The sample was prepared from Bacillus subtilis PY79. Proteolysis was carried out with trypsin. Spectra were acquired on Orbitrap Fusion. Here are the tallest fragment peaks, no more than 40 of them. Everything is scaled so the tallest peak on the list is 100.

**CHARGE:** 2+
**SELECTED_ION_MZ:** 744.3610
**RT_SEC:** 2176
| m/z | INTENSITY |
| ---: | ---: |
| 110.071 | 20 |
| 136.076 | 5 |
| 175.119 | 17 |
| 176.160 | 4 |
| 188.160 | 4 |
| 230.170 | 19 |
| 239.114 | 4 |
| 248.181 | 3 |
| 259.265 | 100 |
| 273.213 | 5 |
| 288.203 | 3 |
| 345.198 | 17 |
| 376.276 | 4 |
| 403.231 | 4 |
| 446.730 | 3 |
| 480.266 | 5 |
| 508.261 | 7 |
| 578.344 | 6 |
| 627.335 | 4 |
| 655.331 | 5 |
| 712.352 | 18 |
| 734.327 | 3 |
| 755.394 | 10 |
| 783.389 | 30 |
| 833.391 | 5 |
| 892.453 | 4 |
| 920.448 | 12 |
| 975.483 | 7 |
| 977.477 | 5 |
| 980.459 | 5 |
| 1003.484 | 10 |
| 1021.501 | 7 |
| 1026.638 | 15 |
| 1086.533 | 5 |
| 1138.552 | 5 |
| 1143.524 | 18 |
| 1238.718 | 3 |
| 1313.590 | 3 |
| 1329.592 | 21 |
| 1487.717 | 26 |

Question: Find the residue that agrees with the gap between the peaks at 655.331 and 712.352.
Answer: The gap equals 57.021 and corresponds to glycine (G), which has a residue mass of 57.021.

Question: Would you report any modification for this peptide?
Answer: Yes, it has a TMT 6/10/11-plex tag on the N-terminus.

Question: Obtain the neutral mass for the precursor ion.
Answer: The calculation (m/z − 1.00728) × 2 returns 1486.707 Da.

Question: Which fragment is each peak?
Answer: y1 +R at 175.119, y7 at 833.391, y8 +F at 980.459, y9 +Y at 1143.524, b1 +[TMT6plex]-D at 345.198, b2 +Y at 508.261, b3 +F at 655.331, b4 +G at 712.352, b5 +A at 783.389, b6 +H at 920.448, b7 +T at 1021.501, b7-H2O at 1003.484, a2 at 480.266, a3 at 627.335, a5 at 755.394, a6 at 892.453, precursor at 1487.717, HT internal at 239.114, imm. H at 110.071, imm. Y at 136.076, tag ion at 230.170

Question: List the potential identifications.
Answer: [TMT6plex]-DYFGAHTYER, 0.99

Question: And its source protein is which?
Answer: 6-phosphogluconate dehydrogenase, NAD(+)-dependent, decarboxylating (gntZ, P12013), residues 446 to 455 (not unique: other genes encoding it, 1).